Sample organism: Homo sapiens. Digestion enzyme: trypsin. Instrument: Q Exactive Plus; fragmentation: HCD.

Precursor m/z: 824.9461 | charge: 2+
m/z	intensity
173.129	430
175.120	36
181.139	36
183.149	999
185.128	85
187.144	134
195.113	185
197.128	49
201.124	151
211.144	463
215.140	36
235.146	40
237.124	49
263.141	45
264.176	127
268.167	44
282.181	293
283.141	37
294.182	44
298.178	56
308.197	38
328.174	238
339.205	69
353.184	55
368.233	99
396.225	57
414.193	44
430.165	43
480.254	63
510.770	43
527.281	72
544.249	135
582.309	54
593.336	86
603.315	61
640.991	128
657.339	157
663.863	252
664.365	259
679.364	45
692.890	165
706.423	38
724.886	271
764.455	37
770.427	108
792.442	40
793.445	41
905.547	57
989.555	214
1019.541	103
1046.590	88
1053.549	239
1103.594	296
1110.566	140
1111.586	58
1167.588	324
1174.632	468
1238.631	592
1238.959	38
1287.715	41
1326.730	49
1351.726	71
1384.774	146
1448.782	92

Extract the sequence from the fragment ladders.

The precursor at m/z 824.9461, charge 2+, has a neutral mass of 1647.878 Da.

y series, read from the C-terminus, starting from water plus a proton (19.018):
y1 181.139: +162.121 = R(+6.02)
y2 328.174: +147.035 = M(+15.99)
y4 544.249: +216.075 = a gap that could be C + L/I, or D + T, or E + S
y5 657.339: +113.090 = L/I
y6 770.427: +113.088 = L/I
y8 1053.549: +283.122 = a gap that could be P + W
y9 1110.566: +57.017 = G
y10 1167.588: +57.022 = G
y11 1238.631: +71.043 = A
y12 1351.726: +113.095 = L/I
y13 1448.782: +97.056 = P
Whole peptide (MH+) minus the last y ion: 200.10 = a gap that could be L/I + S, or T + V

b series (read from the N-terminus; start 1.007, a proton):
b2 201.124: +200.117 = a gap that could be L/I + S, or T + V
b3 298.178: +97.054 = P

Together the steps give [200.117]PLAGG[283.122]LL[216.075]M(ox)R(+6), with each open stretch written as its mass. L = Leu or Ile.

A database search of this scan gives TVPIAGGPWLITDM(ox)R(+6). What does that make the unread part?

200.117: TV, 200.116 by calculation
283.122: PW, 283.132 by calculation
216.075: TD, 216.075 by calculation
Calculated mass 1647.875 Da; observed 1647.878 Da.

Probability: 99%
Annotated peaks:
y11: 1238.631
y11-CH4SO: 1174.632
a2: 173.129
y10: 1167.588
y10-CH4SO: 1103.594
internal-PIA: 282.181
y13(2+): 724.886
y8: 1053.549
y2: 328.174
y8-CH4SO: 989.555
y13-CH4SO(2+): 692.890
y5: 657.339
b2: 201.124
y13-CH4SO: 1384.774
y9: 1110.566
y4: 544.249
y2-CH4SO: 264.176
y6: 770.427
y13: 1448.782
y5-CH4SO: 593.336
y8(2+): 527.281
y12: 1351.726
internal-PIAG: 339.205
y4-CH4SO: 480.254
internal-PIAGG: 396.225
b3: 298.178
y12-CH4SO: 1287.715
y6-CH4SO: 706.423
internal-AGGP: 283.141
y1: 181.139